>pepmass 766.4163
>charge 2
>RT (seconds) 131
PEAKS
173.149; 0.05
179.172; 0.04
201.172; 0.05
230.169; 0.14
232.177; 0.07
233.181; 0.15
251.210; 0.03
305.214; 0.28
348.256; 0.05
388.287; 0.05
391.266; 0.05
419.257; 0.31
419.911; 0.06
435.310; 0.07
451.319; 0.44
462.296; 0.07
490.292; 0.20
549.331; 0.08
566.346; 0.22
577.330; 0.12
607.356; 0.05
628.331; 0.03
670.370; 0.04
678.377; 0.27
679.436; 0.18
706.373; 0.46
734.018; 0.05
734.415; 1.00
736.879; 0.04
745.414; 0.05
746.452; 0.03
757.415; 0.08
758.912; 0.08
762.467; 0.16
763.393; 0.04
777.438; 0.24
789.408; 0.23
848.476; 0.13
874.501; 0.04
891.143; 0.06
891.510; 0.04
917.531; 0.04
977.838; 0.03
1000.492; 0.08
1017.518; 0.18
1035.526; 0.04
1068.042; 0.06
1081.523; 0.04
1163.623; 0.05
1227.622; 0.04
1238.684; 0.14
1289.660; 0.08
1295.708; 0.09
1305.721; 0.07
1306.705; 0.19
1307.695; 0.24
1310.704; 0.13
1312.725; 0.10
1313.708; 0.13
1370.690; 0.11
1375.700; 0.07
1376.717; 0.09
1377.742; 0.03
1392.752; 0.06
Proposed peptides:
1) [+304.2071]-NASEM[+15.9949]IDK[+304.2071] 99%
Precursor mass error: -1.9 ppm | Bonds covered: 7 of 7 | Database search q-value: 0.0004 | Neutral mass: 1530.818 Da | Order taken from the database: none
Matched peaks:
ion	m/z
intact tag	305.21
a(1)	391.27
b(1)	419.26
y(1)	451.32
a(2)	462.30
b(2)	490.29
a(3)	549.33
y(2)	566.35
b(3)	577.33
a(4)	678.38
y(3)	679.44
b(4)	706.37
prec-CH4SO 2+	734.42
prec-H2O 2+	757.42
y(4)-CH4SO	762.47
b(5)-CH4SO	789.41
y(5)-CH4SO	891.51
b(7)-CH4SO	1017.52
b(7)	1081.52

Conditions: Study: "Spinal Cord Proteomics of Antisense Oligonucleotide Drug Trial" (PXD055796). Taxon: Homo sapiens. Protease: trypsin. Measured on Orbitrap Astral (HCD).